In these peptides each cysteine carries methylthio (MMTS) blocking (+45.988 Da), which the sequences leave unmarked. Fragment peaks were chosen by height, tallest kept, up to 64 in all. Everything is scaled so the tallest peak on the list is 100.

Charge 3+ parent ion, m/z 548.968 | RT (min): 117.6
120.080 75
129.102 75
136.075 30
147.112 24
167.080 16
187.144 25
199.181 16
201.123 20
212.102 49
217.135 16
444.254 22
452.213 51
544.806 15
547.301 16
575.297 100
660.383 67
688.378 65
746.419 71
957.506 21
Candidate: RSSLMIPNPQQFVK 0.90
Modified residues: none; Theoretical neutral mass: 1643.8817 Da; Bond coverage: 5 of 13; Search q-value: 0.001; Protein: Very-long-chain 3-oxoacyl-CoA reductase (IFA38, P38286)
Peak labels: 575.297: b5; 129.102: y1-H2O; 120.080: F immonium; 746.419: y6; 660.383: a6; 688.378: b6; 212.102: PN internal; 147.112: y1; 444.254: b4; 957.506: y8; 201.123: SL internal; 547.301: a5

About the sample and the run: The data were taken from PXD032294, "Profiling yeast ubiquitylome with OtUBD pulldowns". Source species: Saccharomyces cerevisiae. The sample: material: whole cell lysate, affinity pulldown eluate; medium: YPD; time: mid-exponential phase. Digestion protease: trypsin. Instrument of acquisition: Q Exactive.